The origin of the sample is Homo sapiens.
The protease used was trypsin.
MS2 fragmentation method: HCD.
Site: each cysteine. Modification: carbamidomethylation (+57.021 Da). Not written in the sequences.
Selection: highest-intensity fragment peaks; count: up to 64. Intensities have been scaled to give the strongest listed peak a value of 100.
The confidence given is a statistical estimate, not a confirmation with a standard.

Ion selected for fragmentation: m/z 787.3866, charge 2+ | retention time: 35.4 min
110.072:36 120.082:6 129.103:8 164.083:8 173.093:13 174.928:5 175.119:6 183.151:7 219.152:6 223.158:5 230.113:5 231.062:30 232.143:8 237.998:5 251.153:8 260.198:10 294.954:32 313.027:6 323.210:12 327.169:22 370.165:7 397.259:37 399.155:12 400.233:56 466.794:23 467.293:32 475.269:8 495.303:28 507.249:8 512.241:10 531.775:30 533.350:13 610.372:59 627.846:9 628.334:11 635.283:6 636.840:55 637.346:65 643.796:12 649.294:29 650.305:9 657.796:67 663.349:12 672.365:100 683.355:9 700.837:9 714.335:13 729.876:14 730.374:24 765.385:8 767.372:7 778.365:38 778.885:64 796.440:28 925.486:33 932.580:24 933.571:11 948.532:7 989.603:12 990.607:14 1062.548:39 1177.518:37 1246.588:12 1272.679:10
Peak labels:
mz,ion
672.365,y12++
657.796,b12++
637.346,y11++ 13C
778.885,precursor-NH3++
636.840,y11++
1062.548,y9
1177.518,b11
397.259,y3
110.072,imm H
925.486,y8
231.062,b2
531.775,y9++
649.294,b6
796.440,y7
730.374,y13++ 13C
729.876,y13++
714.335,b13++
663.349,y12-H2O++
399.155,b4
628.334,y11-NH3++
260.198,y2
1272.679,y11
512.241,b5
683.355,y6
627.846,y11-H2O++
129.103,y1-H2O
251.153,internal LH
223.158,internal LH-CO
Rank 1: N[+0.9840]DAPLHEINGDHLK
ID confidence: 0.90
Molecular formula: C67H104N20O24
Calculated monoisotopic mass: 1572.7532 Da
Precursor error: +3.4 ppm
Protein match: Glypican-4 (GPC4, O75487)
Protein positions: 45-58
Neutral mass: 1572.759 Da
Residues whose order the peaks leave open: N9-D11